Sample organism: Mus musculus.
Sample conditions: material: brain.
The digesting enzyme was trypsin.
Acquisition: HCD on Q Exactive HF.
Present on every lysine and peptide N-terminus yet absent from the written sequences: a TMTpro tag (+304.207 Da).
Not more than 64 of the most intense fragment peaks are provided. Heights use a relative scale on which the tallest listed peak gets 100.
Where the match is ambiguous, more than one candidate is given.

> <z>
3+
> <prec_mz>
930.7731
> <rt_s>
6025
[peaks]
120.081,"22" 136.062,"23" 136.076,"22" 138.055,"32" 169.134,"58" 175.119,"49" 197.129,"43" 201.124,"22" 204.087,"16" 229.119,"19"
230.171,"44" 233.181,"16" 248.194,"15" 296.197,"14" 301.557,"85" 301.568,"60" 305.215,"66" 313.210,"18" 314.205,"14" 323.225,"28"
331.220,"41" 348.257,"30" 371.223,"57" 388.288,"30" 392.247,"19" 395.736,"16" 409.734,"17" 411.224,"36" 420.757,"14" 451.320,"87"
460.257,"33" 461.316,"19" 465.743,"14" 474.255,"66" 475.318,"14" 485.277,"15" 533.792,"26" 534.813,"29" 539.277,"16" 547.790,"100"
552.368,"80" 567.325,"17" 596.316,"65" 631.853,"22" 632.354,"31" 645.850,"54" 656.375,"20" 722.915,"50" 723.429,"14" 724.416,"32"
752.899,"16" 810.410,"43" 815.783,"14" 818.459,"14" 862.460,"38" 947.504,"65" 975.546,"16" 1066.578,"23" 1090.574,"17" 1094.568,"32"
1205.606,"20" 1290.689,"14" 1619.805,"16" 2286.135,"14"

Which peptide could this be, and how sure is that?
RGHYEFPVVDDLS[Phospho]S[Phospho]GDTK [99%]

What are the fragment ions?
451.32 [y1 +K], 552.37 [y2 +T], 724.42 [y4 +GD], 461.32 [b1 +R], 818.46 [b4 +GHY], 409.73 [b4^2+], 947.50 [b5 +E], 474.26 [b5^2+], 1094.57 [b6 +F], 547.79 [b6^2+], 596.32 [b7^2+ +P], 1290.69 [b8 +V], 645.85 [b8^2+], 752.90 [b10^2+ +VD], 1619.81 [b11 +D], 810.41 [b11^2+], 465.74 [b5-17^2+], 539.28 [b6-17^2+], 1066.58 [a6], 296.20 [internal-PVV], 411.22 [internal-PVVD], 120.08 [F immonium], 136.08 [Y immonium], 305.22 [intact tag]